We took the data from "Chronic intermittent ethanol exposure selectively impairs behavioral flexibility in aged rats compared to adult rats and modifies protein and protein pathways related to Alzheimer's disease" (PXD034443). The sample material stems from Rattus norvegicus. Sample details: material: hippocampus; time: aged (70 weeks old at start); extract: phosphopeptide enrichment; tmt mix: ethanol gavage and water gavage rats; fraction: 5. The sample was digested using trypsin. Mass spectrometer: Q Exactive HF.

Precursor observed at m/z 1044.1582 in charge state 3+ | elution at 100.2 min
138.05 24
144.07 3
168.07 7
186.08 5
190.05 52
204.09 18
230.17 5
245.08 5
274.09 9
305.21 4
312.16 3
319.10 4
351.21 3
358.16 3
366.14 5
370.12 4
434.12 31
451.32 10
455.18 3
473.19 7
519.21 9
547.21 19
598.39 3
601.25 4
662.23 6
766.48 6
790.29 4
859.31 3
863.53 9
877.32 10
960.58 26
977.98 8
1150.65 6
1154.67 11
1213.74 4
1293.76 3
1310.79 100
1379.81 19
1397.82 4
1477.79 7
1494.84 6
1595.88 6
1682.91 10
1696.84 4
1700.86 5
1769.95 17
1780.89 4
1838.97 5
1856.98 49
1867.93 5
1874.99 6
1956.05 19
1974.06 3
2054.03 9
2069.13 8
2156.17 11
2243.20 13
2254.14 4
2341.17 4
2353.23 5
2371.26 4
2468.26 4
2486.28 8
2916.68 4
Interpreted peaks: b1 190.05, int(ED) 245.08, tag ion 305.21, b2 319.10, int(PPR) 351.21, int(EDI) 358.16, b3-CH4SO 370.12, b3 434.12, y1 451.32, int(EDID) 473.19, a4 519.21, b4 547.21, y2 598.39, b5 662.23, y4 766.48, b6 790.29, b7-H2O 859.31, y5 863.53, b7 877.32, y6 960.58, y15^2 977.98, y8 1213.74, y9-NH3 1293.76, y9 1310.79, y10-H3PO4 1379.81, y10 1477.79, y11-H3PO4 1494.84, y12-H3PO4 1595.88, y13-H3PO4 1682.91, y14-H3PO4 1769.95, y13 1780.89, y15-H3PO4 1856.98, y14 1867.93, y16-H3PO4 1956.05, y16 2054.03, y17-H3PO4 2069.13, y18-H3PO4 2156.17, y19-H3PO4 2243.20, y18 2254.14, y19 2341.17, y20-H3PO4 2371.26, y21-H3PO4 2486.28
Candidate peptides:
1. (ac)-M(ox)EDIDQSSLVSSSTDS(ph)PPRPPPAFK(tmtpro) (good)
Modifications: acetylation on the N-terminus, oxidation on M1, phosphorylation on S16 and a TMTpro tag on K25; Elemental formula: C125[13C]7H210N31[15N]2O50PS; Precursor error: -0.3 ppm; Explained intensity: 79%; Bond coverage: 19 of 24; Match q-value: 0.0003; Order not shown by the fragments: S8-L9, S13-D15, P18-R19, P22-A23